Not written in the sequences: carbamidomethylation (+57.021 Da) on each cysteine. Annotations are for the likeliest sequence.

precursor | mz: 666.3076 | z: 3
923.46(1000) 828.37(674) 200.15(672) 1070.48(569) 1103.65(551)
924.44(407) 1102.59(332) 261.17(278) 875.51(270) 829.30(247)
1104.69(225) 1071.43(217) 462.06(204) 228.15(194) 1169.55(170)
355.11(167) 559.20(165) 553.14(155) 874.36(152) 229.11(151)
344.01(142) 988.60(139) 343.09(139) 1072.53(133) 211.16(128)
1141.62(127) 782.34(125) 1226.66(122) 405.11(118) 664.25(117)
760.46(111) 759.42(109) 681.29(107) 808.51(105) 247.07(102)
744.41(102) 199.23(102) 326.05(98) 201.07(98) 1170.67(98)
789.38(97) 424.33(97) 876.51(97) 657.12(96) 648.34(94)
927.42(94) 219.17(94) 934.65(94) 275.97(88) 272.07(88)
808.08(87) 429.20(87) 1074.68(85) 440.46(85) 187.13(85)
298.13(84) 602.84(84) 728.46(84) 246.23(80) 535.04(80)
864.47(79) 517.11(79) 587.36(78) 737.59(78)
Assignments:
261.17: y3 +GGK
424.33: y4 +Y
553.14: y5 +E
681.29: y6 +Q
828.37: y7 +F
927.42: y8 +V
1074.68: y9 +F
808.51: b6
923.46: b7 +D
1070.48: b8 +F
1169.55: b9 +V
187.13: y2-NH3
829.30: y7 isotope
924.44: b7 isotope
1071.43: b8 isotope
1170.67: b9 isotope
Likeliest peptide: (+26.02)-DFREYADFVFQEYGGK
ID confidence: 75%
Competing matches: n/a
Observed mass: 1995.901 Da

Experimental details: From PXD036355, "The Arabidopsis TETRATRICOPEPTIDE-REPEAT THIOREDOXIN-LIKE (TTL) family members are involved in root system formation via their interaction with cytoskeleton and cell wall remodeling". The sample was sourced from Arabidopsis thaliana. Conditions of this sample: material: seedlings (2-week-old); extract: anti-GFP immunoprecipitate. The peptides come from proteins digested with trypsin. Mass spectrometer: Orbitrap Fusion. Fragments were measured at unit resolution, so match them within 0.5 m/z.